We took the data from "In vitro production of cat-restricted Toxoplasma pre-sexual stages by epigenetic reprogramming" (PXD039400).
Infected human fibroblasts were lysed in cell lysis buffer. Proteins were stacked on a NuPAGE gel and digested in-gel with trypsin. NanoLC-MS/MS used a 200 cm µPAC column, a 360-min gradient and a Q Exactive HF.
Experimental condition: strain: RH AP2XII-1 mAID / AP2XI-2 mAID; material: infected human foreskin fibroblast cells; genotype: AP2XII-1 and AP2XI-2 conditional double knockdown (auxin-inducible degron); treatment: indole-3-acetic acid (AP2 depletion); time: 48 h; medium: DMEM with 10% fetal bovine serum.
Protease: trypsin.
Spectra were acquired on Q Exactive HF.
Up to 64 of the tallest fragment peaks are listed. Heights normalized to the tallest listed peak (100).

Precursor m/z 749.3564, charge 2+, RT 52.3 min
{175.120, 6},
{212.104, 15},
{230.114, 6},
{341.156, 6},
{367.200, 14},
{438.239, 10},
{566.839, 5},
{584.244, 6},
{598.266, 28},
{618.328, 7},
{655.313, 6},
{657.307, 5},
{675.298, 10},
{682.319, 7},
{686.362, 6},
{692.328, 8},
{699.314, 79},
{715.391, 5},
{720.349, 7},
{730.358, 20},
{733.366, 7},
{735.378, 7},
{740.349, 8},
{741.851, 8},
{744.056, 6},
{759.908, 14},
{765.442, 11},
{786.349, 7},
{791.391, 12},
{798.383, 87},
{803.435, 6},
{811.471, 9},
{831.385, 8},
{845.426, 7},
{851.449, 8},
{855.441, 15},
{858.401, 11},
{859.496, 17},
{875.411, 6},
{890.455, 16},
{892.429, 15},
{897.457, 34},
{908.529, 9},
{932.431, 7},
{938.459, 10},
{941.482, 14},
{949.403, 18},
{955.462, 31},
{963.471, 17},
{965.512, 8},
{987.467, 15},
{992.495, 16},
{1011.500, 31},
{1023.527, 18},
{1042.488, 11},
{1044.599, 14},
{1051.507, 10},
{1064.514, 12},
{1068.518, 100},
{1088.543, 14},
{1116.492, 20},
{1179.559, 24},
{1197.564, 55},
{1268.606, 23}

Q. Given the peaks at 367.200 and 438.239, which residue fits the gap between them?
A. The distance between the peaks is 71.039, which fits the residue mass of alanine (A), 71.037.

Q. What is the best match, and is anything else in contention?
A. ASAAEGNVVTC[Carbamidomethyl]AYGK
Estimated confidence: 99%

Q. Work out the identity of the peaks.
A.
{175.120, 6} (none),
{212.104, 15} (b3-H2O+),
{230.114, 6} (b3+),
{341.156, 6} (none),
{367.200, 14} (y3+),
{438.239, 10} (y4+),
{566.839, 5} (none),
{584.244, 6} (b7-NH3+),
{598.266, 28} (y5+),
{618.328, 7} (none),
{655.313, 6} (none),
{657.307, 5} (none),
{675.298, 10} (none),
{682.319, 7} (b8-H2O+),
{686.362, 6} (none),
{692.328, 8} (none),
{699.314, 79} (y6+),
{715.391, 5} (none),
{720.349, 7} (none),
{730.358, 20} (none),
{733.366, 7} (none),
{735.378, 7} (none),
{740.349, 8} (parent-H2O++),
{741.851, 8} (none),
{744.056, 6} (none),
{759.908, 14} (none),
{765.442, 11} (none),
{786.349, 7} (none),
{791.391, 12} (none),
{798.383, 87} (y7+),
{803.435, 6} (none),
{811.471, 9} (none),
{831.385, 8} (none),
{845.426, 7} (none),
{851.449, 8} (none),
{855.441, 15} (none),
{858.401, 11} (none),
{859.496, 17} (none),
{875.411, 6} (none),
{890.455, 16} (none),
{892.429, 15} (none),
{897.457, 34} (y8+),
{908.529, 9} (none),
{932.431, 7} (none),
{938.459, 10} (none),
{941.482, 14} (none),
{949.403, 18} (none),
{955.462, 31} (none),
{963.471, 17} (none),
{965.512, 8} (none),
{987.467, 15} (none),
{992.495, 16} (none),
{1011.500, 31} (y9+),
{1023.527, 18} (none),
{1042.488, 11} (b11-H2O+),
{1044.599, 14} (none),
{1051.507, 10} (y10-NH3+),
{1064.514, 12} (none),
{1068.518, 100} (y10+),
{1088.543, 14} (none),
{1116.492, 20} (none),
{1179.559, 24} (y11-H2O+),
{1197.564, 55} (y11+),
{1268.606, 23} (y12+)

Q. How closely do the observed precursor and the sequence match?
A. The theoretical m/z is 749.3537, which gives an error of +3.5 ppm.

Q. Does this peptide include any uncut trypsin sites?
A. None.

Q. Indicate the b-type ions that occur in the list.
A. b3.

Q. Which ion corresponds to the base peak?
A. Ion y10+ is the peak at m/z 1068.518: the last 10 residues (GNVVTCAYGK), charge 1+.